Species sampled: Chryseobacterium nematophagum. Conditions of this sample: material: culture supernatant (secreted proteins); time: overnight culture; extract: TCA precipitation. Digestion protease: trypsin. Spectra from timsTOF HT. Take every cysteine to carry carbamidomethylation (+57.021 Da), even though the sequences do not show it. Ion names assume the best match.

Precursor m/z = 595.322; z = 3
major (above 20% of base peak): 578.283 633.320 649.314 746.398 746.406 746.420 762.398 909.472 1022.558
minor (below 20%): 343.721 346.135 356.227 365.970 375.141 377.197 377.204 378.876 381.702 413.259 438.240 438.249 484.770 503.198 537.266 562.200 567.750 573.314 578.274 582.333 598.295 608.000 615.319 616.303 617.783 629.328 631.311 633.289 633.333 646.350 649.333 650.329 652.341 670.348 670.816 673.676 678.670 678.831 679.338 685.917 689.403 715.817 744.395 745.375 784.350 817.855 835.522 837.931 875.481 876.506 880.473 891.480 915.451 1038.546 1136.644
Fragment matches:
* 377.20 = y3 +TEK
* 578.27 = y5 +SN
* 649.31 = y6 +A
* 762.40 = y7 +L
* 381.70 = y7(2+)
* 875.48 = y8 +L
* 438.25 = y8(2+)
* 1038.55 = y9 +Y
* 633.32 = b5
* 746.41 = b6 +L
* 909.47 = b7 +Y
* 1022.56 = b8 +L
* 631.31 = y6-18
* 744.40 = y7-18
* 745.38 = y7-17
* 615.32 = b5-18
* 616.30 = b5-17
* 746.40 = b13-17(2+)
First choice: KEFDLLYLLASNTEK, probability 0.99
Modifications: none
Elemental formula: C82H130N18O26
Intensity explained: 60%
Bond coverage: 7 of 14
Source protein: Phosphate regulon transcriptional regulatory protein PhoB (D1631_07740, A0A3M7TE88)
Protein positions: 160-174
Order not fixed by the main ion series: K1-L5, S11-N12, T13-K15